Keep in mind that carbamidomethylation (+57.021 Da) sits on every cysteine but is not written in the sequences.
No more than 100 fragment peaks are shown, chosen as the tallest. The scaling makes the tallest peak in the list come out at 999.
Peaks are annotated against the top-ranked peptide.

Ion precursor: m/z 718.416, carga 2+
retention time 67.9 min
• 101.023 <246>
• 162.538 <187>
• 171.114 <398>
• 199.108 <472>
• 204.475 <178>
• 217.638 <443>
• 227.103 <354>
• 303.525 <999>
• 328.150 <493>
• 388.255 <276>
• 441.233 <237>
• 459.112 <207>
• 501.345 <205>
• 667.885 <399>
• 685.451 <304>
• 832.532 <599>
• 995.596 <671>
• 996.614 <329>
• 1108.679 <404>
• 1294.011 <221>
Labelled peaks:
995.596	y9
832.532	y8
328.150	b3
199.108	b2
1108.679	y10
667.885	y12 2+
171.114	a2
227.103	internal PE
685.451	y7
388.255	y4
441.233	b4
501.345	y5
Putative IDs: {"TPELYFALLGALK": 0.99}
Formula: C70H110N14O18
Calculated mass: 1434.8123 Da
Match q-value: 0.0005
From protein: acetate--CoA ligase (acsA, A0ABT6TID4)
Observed mass: 1434.817 Da
Order taken from the database: A7-L8, G10-K13

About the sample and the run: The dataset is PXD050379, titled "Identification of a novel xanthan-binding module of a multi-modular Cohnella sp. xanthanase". The sample analysed here came from Cohnella sp. Protease for the digest: trypsin. Peptides were fragmented with HCD and the spectra were recorded on Q Exactive HF.